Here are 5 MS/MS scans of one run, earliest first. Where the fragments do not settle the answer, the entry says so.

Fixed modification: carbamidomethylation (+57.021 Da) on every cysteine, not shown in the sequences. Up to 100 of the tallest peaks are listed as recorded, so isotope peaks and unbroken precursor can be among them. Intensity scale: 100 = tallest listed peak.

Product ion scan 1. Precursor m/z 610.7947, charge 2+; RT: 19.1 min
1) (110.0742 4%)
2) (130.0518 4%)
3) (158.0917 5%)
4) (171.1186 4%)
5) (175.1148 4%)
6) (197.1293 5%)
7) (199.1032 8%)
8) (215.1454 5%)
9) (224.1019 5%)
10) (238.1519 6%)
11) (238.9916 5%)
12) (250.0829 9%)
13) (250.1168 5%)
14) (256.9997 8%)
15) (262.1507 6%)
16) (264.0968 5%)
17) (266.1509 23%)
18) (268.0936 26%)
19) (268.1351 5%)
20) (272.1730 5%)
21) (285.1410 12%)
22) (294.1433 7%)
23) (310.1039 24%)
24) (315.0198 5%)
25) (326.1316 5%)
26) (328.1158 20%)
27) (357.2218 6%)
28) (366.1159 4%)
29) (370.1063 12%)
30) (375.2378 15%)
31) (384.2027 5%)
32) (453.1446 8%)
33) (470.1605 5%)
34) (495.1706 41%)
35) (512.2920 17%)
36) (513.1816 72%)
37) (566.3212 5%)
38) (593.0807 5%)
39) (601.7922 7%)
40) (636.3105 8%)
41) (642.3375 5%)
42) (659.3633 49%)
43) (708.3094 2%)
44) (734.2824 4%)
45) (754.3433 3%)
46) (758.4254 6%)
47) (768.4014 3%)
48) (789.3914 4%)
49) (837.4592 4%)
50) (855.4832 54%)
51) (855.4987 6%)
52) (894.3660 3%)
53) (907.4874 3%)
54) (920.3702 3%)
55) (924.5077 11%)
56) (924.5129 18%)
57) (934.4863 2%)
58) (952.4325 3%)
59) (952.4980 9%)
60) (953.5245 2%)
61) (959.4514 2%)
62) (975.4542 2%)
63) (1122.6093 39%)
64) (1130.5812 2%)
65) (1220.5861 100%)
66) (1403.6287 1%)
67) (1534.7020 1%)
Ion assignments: 262.1507 y2 +SR | 375.2378 y3 +L | 512.2920 y4 +H | 659.3633 y5 +F | 758.4254 y6 +V | 855.4832 y7 +P | 959.4514 b8 | 158.0917 y1-NH3 | 357.2218 y3-H2O | 642.3375 y5-NH3 | 837.4592 y7-H2O | 924.5077 y8-H3PO4 | 601.7922 precursor-H2O^2 | 1220.5861 precursor | 384.2027 int(VFH) | 110.0742 imm(H)
Candidate: TPS(+79.97)PVFHLSR [80%]; or T(+79.97)PSPVFHLSR [15%]
The peaks do not settle the modification site.

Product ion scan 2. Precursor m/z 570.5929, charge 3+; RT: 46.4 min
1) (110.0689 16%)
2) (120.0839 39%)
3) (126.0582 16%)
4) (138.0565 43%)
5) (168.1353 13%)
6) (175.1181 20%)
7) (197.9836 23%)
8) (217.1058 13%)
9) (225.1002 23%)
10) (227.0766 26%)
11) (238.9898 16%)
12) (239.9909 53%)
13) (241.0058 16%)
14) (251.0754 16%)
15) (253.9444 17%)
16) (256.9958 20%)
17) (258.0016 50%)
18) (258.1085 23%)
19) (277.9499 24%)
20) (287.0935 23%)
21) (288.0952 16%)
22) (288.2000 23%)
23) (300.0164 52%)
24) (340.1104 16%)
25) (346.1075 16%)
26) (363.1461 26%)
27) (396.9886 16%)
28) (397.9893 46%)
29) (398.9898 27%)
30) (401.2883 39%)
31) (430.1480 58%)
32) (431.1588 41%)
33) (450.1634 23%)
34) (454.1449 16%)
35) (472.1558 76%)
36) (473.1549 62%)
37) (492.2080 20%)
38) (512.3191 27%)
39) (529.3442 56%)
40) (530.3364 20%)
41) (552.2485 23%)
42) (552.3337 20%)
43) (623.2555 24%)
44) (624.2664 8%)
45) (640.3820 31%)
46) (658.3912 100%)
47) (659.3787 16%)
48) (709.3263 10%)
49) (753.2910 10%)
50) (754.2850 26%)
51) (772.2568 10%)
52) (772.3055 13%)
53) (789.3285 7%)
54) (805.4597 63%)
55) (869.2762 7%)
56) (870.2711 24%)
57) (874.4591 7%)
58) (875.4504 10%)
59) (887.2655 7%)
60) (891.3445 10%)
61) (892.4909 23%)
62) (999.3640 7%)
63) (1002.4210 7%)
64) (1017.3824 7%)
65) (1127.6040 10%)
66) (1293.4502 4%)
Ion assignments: 175.1181 y1 +R | 288.2000 y2 +I | 401.2883 y3 +L | 529.3442 y4 +Q | 658.3912 y5 +E | 805.4597 y6 +F | 892.4909 y7 +S | 512.3191 y4-NH3 | 640.3820 y5-H2O | 225.1002 b2-H2O | 363.1461 b3-NH3 | 623.2555 b6-H3PO4 | 492.2080 int(SFEQ) | 110.0689 imm(H) | 120.0839 imm(F)
Candidate: QNHSSS(+79.97)PSFEQLIR [65%]; or QNHSS(+79.97)SPSFEQLIR [25%]; or QNHS(+79.97)SSPSFEQLIR [5%]
The peaks do not settle the modification site.

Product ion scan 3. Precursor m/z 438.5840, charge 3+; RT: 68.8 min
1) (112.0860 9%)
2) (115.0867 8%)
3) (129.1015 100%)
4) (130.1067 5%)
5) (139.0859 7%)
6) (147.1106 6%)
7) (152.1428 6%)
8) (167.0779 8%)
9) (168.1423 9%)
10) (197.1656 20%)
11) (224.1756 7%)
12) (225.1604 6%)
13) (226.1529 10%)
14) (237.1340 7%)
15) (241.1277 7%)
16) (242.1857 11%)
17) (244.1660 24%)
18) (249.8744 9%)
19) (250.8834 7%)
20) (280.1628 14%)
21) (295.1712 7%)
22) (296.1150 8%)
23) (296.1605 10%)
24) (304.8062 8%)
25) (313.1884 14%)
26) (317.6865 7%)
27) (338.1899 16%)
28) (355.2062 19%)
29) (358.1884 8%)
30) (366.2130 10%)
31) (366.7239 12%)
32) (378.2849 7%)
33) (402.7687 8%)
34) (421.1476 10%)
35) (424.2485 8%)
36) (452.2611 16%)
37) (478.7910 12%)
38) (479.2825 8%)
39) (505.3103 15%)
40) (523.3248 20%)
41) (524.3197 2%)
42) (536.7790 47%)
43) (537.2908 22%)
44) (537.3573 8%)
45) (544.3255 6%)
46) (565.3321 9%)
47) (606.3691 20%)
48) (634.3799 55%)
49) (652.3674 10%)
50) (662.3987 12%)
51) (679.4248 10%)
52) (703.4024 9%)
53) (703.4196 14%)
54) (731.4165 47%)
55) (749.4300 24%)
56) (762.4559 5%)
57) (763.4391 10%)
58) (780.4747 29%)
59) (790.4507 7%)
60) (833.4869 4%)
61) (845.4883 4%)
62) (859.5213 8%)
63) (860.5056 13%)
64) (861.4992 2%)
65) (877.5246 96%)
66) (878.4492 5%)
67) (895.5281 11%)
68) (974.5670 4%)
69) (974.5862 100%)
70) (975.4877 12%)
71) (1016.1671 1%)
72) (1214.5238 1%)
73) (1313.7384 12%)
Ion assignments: 147.1106 y1 +K | 244.1660 y2 +P | 878.4492 y7 | 975.4877 y8 +P | 536.7790 y9^2 +P | 358.1884 y9^3 | 242.1857 b2 +KI | 129.1015 y1-H2O | 226.1529 y2-H2O | 313.1884 y3-H3PO4 | 523.3248 y5-H3PO4 | 679.4248 y6-H3PO4 | 780.4747 y7-H3PO4 | 877.5246 y8-H3PO4 | 974.5862 y9-H3PO4 | 544.3255 y10-H3PO4^2 | 224.1756 b2-H2O | 225.1604 b2-NH3 | 1313.7384 precursor | 296.1605 int(PPT) | 355.2062 int(PTR) | 452.2611 int(PPTR) | 662.3987 int(PPTRPI) | 112.0860 imm(R-NH3) | 130.1067 y1-H2O iso1
Candidate: KIPPTRPIS(+79.97)PK [99%]
PTMs: phosphorylation on S9 | Elemental formula: C57H101N16O17P

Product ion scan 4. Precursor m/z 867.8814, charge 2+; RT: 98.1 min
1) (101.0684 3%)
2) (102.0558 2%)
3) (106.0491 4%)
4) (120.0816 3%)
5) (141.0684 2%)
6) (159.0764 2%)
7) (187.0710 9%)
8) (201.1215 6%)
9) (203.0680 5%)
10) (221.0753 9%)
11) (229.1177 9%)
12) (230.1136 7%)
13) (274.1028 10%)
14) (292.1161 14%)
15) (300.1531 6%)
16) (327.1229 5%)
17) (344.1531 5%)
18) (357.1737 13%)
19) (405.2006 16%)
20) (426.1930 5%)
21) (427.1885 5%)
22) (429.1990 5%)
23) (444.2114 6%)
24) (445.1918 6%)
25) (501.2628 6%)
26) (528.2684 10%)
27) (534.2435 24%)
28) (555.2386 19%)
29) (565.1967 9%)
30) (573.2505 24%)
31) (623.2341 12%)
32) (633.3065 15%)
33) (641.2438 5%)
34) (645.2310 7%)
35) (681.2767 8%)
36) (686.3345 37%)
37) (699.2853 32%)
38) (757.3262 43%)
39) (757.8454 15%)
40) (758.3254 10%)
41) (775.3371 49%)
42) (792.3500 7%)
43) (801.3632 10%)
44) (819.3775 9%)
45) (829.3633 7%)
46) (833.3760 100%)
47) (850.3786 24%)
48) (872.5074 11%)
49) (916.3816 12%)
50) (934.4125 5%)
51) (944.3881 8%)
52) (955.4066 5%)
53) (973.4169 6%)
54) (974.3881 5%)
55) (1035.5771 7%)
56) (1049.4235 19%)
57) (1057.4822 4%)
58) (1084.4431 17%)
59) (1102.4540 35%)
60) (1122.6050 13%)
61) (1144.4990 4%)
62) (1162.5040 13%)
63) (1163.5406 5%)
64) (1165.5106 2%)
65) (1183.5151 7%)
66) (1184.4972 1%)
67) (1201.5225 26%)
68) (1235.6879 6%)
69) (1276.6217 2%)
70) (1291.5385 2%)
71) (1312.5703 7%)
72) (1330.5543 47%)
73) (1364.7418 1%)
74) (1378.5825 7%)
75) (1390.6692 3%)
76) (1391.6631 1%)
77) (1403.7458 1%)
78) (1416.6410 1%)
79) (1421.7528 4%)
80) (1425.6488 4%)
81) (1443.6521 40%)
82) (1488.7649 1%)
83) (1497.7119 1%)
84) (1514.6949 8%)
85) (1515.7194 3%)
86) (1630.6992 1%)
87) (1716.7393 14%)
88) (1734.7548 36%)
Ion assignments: 106.0491 y1 +S | 221.0753 y2 +D | 292.1161 y3 +A | 405.2006 y4 +I | 534.2435 y5 +E | 633.3065 y6 +V | 819.3775 y8 +GE | 934.4125 y9 +D | 1049.4235 y10 +D | 1162.5040 y11 +I | 1291.5385 y12 +E | 1378.5825 y13 +S | 229.1177 b2 +DL | 357.1737 b3 +Q | 444.2114 b4 +S | 573.2505 b5 +E | 686.3345 b6 +I | 801.3632 b7 +D | 916.3816 b8 +D | 973.4169 b9 +G | 1102.4540 b10 +E | 1201.5225 b11 +V | 1330.5543 b12 +E | 1443.6521 b13 +I | 1514.6949 b14 +A | 203.0680 y2-H2O | 274.1028 y3-H2O | 1144.4990 y11-H2O | 426.1930 b4-H2O | 427.1885 b4-NH3 | 555.2386 b5-H2O | 955.4066 b9-H2O | 1084.4431 b10-H2O | 1183.5151 b11-H2O | 1184.4972 b11-NH3 | 1312.5703 b12-H2O | 1425.6488 b13-H2O | 201.1215 a2 | 1734.7548 precursor | 159.0764 int(GE-CO) | 187.0710 int(GE) | 300.1531 int(IAD) | 429.1990 int(EIAD) | 445.1918 int(SEID) | 102.0558 imm(E)
Candidate: DLQSEIDDGEVEIADS [99%]
PTMs: none | Elemental formula: C70H111N17O34 | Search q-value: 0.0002
Looks chimeric with: SGGLGELSYPIVSDITK, charge 2, m/z 868.46; its peaks: 872.5074 y8 | 1035.5771 y9 | 1122.6050 y10 | 1235.6879 y11 | 1421.7528 y13 | 1488.7649 b15

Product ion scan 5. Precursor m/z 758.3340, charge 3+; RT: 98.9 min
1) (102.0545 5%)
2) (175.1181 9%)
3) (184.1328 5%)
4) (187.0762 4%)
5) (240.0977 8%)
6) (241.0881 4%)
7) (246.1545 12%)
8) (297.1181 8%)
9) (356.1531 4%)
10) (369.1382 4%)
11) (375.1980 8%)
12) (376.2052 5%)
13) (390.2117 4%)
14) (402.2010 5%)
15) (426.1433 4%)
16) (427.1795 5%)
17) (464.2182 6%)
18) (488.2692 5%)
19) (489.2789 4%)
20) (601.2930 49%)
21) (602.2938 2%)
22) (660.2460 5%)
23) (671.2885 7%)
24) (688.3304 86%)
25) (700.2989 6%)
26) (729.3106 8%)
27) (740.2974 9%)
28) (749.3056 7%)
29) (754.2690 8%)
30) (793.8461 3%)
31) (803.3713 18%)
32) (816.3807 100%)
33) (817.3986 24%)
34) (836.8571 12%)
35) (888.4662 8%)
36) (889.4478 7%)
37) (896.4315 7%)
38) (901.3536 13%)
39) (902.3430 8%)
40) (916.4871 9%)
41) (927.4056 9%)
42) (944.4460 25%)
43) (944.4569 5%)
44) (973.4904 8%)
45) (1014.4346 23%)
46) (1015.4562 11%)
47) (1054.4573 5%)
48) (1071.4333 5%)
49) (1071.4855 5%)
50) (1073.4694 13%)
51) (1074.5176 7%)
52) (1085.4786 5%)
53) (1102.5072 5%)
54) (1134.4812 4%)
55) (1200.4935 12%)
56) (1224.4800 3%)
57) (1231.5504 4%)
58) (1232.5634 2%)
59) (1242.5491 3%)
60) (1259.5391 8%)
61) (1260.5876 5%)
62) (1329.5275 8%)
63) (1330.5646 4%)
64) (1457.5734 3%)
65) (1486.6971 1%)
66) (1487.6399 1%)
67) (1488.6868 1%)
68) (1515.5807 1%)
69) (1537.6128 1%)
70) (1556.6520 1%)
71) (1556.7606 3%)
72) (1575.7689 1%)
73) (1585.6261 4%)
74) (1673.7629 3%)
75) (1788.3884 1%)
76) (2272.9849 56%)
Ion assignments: 175.1181 y1 +R | 246.1545 y2 +A | 375.1980 y3 +E | 601.2930 y5 +PE | 688.3304 y6 +S | 816.3807 y8 +GA | 944.4460 y9 +Q | 1073.4694 y10 +E | 1259.5391 y12 +GE | 1486.6971 y14 +NL | 901.3536 b7 | 1014.4346 b8 +L | 1200.4935 b10 +GE | 1329.5275 b11 +E | 1457.5734 b12 +Q | 729.3106 b12^2 | 836.8571 b15^2 +GAS | 671.2885 y6-NH3 | 927.4056 y9-NH3 | 464.2182 y9-NH3^2 | 1556.6520 y15-NH3 | 488.2692 b4-H3PO4 | 803.3713 b7-H3PO4 | 402.2010 b7-H3PO4^2 | 973.4904 b9-H3PO4 | 1102.5072 b10-H3PO4 | 1231.5504 b11-H3PO4 | 749.3056 b13-NH3^2 | 2272.9849 precursor | 427.1795 int(PEEA) | 102.0545 imm(E) | 602.2938 y5 iso1 | 1232.5634 b11-H3PO4 iso1
Candidate: RVYS(+79.97)NSNLGEEQGASPEEAR [65%]; or RVYSNS(+79.97)NLGEEQGASPEEAR [30%]
The peaks do not settle the modification site.

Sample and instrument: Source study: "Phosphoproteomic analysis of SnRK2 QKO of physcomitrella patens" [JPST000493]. The study looks for phosphoproteins that act downstream of SnRK2 protein kinases in abscisic acid (ABA) signalling in the moss Physcomitrella patens. Phosphoproteomes of a SnRK2 quadruple knockout mutant were measured by label-free LC-MS/MS, presumably alongside wild type. Cleavage enzyme: trypsin. MS instrument: TripleTOF 5600.